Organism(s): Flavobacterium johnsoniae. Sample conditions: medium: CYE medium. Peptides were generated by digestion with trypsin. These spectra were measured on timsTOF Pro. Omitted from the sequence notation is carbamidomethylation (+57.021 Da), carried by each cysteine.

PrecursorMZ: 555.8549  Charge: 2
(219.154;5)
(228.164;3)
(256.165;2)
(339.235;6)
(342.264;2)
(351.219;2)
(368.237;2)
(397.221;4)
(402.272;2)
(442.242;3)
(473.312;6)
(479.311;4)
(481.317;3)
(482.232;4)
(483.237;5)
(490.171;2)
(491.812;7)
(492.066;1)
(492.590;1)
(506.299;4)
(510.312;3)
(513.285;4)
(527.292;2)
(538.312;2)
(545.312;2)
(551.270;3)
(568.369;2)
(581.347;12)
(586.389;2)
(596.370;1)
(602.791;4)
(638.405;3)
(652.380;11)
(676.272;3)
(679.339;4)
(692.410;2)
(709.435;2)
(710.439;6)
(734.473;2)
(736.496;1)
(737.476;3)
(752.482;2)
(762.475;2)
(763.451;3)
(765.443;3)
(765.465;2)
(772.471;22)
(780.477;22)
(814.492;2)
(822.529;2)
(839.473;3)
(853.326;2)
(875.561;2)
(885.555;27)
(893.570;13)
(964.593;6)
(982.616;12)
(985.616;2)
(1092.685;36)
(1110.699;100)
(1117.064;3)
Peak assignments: internal-LAA (256.17), b3+ (339.24), internal-PLW (397.22), y4+ (402.27), internal-WLAA (442.24), y5+ (473.31), y9++ (491.81), internal-PLWLA (581.35), y6+ (586.39), b5+ (638.41), internal-PLWLAA (652.38), b6-NH3+ (692.41), b6+ (709.44), a7+ (752.48), b7-H2O+ (762.48), b7-NH3+ (763.45), y7+ (772.47), b7+ (780.48), b8-H2O+ (875.56), y8+ (885.56), b8+ (893.57), b9+ (964.59), y9+ (982.62), p+ (1110.70)
Suggested sequence: KPLWLAAIAK - 99%
Mods: none
Calculated monoisotopic mass: 1109.6961 Da
Precursor mass error: -0.8 ppm
Explained intensity: 67%
Bonds covered: 9 of 9
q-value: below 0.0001
Neutral mass: 1109.695 Da
Order not shown by the fragments: none